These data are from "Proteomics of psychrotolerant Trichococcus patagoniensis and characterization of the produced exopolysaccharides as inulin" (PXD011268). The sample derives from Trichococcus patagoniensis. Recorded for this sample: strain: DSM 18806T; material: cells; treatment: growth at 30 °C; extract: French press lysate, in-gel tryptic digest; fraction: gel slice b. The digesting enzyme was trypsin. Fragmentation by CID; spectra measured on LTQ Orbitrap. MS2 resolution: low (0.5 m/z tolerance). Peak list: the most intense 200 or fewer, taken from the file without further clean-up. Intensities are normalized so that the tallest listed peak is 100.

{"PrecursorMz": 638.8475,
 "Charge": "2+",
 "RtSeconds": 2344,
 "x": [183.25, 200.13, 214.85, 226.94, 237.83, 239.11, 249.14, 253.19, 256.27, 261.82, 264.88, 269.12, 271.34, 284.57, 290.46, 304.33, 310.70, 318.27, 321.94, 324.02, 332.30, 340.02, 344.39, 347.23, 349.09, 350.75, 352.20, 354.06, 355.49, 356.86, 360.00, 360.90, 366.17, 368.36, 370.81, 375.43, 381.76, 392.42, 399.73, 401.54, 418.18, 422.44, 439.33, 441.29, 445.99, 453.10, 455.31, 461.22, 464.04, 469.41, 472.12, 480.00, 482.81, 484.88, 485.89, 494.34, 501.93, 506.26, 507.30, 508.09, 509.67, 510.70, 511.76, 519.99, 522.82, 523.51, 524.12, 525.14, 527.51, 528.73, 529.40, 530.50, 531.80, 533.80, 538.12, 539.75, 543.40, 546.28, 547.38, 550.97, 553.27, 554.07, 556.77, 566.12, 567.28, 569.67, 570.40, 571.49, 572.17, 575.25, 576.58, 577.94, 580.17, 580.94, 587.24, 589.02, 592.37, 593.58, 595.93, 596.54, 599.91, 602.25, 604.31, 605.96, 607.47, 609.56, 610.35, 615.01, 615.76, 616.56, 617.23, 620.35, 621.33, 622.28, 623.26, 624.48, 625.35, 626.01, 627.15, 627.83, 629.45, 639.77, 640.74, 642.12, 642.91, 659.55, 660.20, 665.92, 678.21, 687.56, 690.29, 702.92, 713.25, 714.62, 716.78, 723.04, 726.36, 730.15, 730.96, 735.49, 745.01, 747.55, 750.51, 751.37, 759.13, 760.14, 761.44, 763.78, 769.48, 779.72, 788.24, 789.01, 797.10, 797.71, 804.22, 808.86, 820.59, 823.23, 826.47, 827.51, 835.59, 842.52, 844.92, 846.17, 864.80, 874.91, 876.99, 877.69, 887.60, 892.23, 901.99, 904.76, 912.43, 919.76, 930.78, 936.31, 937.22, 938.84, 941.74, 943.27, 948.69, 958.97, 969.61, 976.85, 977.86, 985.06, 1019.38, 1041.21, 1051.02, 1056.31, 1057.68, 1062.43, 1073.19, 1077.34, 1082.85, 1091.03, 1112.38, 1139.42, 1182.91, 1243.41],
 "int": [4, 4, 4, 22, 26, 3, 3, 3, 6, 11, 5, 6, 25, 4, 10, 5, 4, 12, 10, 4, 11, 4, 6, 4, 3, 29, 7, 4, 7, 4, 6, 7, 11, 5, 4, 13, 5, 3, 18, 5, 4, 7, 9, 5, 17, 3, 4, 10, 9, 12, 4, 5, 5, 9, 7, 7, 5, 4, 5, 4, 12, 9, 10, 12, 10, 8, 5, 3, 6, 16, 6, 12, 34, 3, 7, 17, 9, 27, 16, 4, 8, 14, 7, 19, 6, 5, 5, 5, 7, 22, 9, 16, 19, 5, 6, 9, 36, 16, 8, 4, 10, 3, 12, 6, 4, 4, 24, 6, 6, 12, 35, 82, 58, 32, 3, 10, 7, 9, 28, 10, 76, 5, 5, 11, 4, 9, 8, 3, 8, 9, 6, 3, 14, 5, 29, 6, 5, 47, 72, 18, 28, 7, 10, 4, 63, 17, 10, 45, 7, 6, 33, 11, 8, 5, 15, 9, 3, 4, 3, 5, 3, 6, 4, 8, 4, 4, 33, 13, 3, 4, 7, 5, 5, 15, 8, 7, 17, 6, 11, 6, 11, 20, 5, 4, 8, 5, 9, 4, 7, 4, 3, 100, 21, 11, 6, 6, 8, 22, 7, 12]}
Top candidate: TINAFLADINGK (confidence 0.99)
Modifications: none
Monoisotopic mass: 1275.6823 Da
Precursor mass error: -1.5 ppm
Bonds covered: 6 of 11
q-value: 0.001
Organism: Trichococcus patagoniensis
Observed mass: 1275.680 Da
Order taken from the database: T1-I2, N3-A4, I9-K12
Assigned peaks: 546.28 (y5), 617.23 (y6 +A), 730.15 (y7 +L), 876.99 (y8 +F), 1062.43 (y10 +NA), 531.80 (y10++), 660.20 (b6), 846.17 (b8 +AD), 642.12 (b6-H2O), 1112.38 (b11-H2O), 713.25 (b7-H2O or y7-NH3), 629.45 (parent-H2O++)